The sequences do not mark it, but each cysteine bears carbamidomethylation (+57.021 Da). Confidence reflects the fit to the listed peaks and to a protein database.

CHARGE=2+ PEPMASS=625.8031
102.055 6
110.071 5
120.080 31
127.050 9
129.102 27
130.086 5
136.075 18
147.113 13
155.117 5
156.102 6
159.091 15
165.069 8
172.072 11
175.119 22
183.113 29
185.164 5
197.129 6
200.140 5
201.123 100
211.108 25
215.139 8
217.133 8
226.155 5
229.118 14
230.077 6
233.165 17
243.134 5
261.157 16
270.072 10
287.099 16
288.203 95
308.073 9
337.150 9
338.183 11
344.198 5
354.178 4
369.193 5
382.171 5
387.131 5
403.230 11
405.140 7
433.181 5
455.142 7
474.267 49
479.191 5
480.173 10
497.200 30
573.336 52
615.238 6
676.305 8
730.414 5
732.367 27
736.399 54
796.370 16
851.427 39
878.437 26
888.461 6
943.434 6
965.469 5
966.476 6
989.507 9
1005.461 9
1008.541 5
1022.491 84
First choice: EVGNDYVADLR
Posterior probability: 99%
Modifications: none; Precursor mass error: -1.8 ppm; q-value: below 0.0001; Stretches of unproven order: E1-V2
Ion assignments: 102.055 a(1) | 136.075 imm Y | 172.072 internal GN | 175.119 y(1) | 201.123 a(2) | 211.108 b(2)-H2O | 229.118 b(2) | 230.077 internal ND | 287.099 internal GND | 288.203 y(2) | 382.171 b(4)-H2O | 403.230 y(3) | 474.267 y(4) | 497.200 b(5)-H2O | 573.336 y(5) | 736.399 y(6) | 851.427 y(7) | 965.469 y(8) | 966.476 y(8) isotope | 1005.461 y(9)-NH3 | 1022.491 y(9)

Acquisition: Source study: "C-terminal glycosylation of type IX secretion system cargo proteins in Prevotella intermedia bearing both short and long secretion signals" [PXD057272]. Sample species: Prevotella intermedia ATCC 25611 = DSM 20706. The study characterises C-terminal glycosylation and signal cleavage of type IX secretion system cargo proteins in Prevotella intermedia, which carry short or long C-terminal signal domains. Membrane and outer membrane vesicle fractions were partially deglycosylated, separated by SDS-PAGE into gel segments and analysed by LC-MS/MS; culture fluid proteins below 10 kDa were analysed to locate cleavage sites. Recorded for this sample: strain: ATCC 25611; medium: brain-heart infusion and tryptic soy broth with hemin, vitamin K and cysteine; time: 24 h growth. Protease used: trypsin. Instrument | Orbitrap Fusion Lumos.